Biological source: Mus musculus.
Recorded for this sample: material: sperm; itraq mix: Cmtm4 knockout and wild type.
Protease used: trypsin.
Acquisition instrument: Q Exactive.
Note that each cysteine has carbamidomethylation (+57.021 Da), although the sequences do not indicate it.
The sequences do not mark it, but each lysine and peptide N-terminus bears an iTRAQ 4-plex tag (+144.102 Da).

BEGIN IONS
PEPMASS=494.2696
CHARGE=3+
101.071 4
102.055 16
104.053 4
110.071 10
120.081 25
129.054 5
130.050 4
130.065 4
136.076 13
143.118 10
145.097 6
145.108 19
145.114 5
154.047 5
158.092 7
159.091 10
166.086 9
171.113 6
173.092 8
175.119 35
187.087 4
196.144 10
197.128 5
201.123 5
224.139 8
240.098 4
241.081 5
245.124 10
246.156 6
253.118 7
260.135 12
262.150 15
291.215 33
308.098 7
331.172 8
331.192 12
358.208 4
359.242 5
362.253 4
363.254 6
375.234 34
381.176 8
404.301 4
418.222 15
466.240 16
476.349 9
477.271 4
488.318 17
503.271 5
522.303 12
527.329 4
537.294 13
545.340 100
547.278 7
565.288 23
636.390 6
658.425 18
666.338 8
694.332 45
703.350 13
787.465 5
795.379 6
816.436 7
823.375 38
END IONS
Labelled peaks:
ion	m/z
y5	545.340
b4	694.332
b5	823.375
y1	175.119
y3	375.234
F immonium	120.081
b3	565.288
tag ion	145.108
y6	658.425
y4	488.318
E immonium	102.055
y2	262.150
b2	418.222
a3	537.294
b1	331.192
y2-NH3	245.124
internal LG-CO	143.118
W immonium	159.091
a4	666.338
y1-NH3	158.092
b3-H2O	547.278
a5	795.379
internal LG	171.113
y7	787.465
internal LS	201.123
y3-NH3	358.208
y5-H2O	527.329
Candidate: WSFEELGLLSR
Reliability: high, 99%
Modified residues: only the fixed ones; Elemental formula: C66[13C]3H105N16[15N]O19; Mass error: +1.8 ppm; Matched intensity: 64%; Backbone bonds with an ion: 10 of 10; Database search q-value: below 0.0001; From protein: Acyl-coenzyme A synthetase ACSM3, mitochondrial (Acsm3, Q3UNX5); Position in protein: 89-99; Protein's organism: Mus musculus; Observed mass: 1479.787 Da; Stretches of unproven order: none